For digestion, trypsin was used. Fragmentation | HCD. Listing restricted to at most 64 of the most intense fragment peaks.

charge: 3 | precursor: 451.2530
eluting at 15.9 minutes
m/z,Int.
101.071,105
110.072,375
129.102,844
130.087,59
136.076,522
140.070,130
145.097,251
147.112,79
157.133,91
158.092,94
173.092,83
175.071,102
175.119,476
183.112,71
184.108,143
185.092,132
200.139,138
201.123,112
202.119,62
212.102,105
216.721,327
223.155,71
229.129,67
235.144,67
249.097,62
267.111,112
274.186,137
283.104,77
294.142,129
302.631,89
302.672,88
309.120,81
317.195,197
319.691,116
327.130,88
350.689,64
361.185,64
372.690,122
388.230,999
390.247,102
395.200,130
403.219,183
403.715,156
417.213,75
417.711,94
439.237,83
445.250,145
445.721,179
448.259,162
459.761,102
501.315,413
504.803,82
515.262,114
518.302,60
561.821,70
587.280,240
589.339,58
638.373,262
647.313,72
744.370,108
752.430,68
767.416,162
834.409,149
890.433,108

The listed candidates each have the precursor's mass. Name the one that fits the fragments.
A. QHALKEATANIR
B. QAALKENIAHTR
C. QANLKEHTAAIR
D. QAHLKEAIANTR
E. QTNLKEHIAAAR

Choice E (QTNLKEHIAAAR). Matched b and y ions: 1 for A, 1 for B, 1 for C, 1 for D and 10 for E.

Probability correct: 99%
Fragment ions: 175.119 y1, 317.195 y3, 388.230 y4, 501.315 y5, 638.373 y6, 319.691 y6 2+, 767.416 y7, 448.259 y8 2+, 504.803 y9 2+, 561.821 y10 2+, 158.092 y1-NH3, 229.129 y2-NH3, 212.102 b2-H2O, 327.130 b3-NH3, 834.409 b7-NH3, 417.213 b7-H2O 2+, 417.711 b7-NH3 2+, 101.071 a1, 202.119 a2, 445.250 prec-H2O 3+, 249.097 int EH-H2O, 267.111 int EH, 110.072 immonium H